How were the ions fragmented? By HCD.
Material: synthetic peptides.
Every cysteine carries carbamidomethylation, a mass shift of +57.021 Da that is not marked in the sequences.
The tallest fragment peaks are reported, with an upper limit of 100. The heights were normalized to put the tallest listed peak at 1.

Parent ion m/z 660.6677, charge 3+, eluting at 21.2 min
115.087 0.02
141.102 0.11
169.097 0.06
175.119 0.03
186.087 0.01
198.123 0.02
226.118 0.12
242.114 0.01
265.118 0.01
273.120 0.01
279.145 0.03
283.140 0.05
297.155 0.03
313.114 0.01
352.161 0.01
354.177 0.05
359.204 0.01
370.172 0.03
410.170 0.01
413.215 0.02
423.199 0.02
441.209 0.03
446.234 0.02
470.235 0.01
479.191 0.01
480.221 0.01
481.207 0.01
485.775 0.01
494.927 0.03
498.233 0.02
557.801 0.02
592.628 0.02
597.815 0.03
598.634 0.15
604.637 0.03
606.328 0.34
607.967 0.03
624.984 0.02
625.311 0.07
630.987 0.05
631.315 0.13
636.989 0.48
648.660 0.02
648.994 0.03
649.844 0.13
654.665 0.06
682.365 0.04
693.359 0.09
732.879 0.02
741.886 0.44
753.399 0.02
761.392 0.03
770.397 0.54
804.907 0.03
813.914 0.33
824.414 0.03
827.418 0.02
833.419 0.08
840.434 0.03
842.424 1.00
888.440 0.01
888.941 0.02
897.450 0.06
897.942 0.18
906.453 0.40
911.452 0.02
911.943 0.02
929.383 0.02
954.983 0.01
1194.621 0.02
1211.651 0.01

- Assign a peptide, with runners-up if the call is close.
  APQGSGPSSPGSLSAPRSPSR (prob. 0.99)

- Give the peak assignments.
  141.102 (a2), 169.097 (b2), 175.119 (y1), 186.087 (QG internal), 198.123 (PQ-CO internal), 226.118 (PQ internal), 242.114 (SGP internal), 273.120 (QGS internal), 279.145 (b3-H2O), 283.140 (PQG internal), 297.155 (b3), 354.177 (b4), 359.204 (y3), 370.172 (PQGS internal), 413.215 (a5), 423.199 (b5-H2O), 441.209 (b5), 446.234 (y4), 470.235 (a6), 480.221 (b6-H2O), 481.207 (b6-NH3), 485.775 (y9 2+), 498.233 (b6), 557.801 (y11 2+), 597.815 (y12-NH3 2+), 604.637 (y19 3+), 606.328 (y12 2+), 636.989 (y20 3+), 649.844 (y13 2+), 654.665 (p-H2O 3+), 682.365 (y6-NH3), 693.359 (y14 2+), 732.879 (y15-H2O 2+), 741.886 (y15 2+), 753.399 (y7-NH3), 761.392 (y16-H2O 2+), 770.397 (y16 2+), 804.907 (y17-H2O 2+), 813.914 (y17 2+), 833.419 (y18-H2O 2+), 840.434 (y8-NH3), 842.424 (y18 2+), 897.450 (y19-H2O 2+), 897.942 (y19-NH3 2+), 906.453 (y19 2+), 954.983 (y20 2+), 1194.621 (y12-NH3), 1211.651 (y12)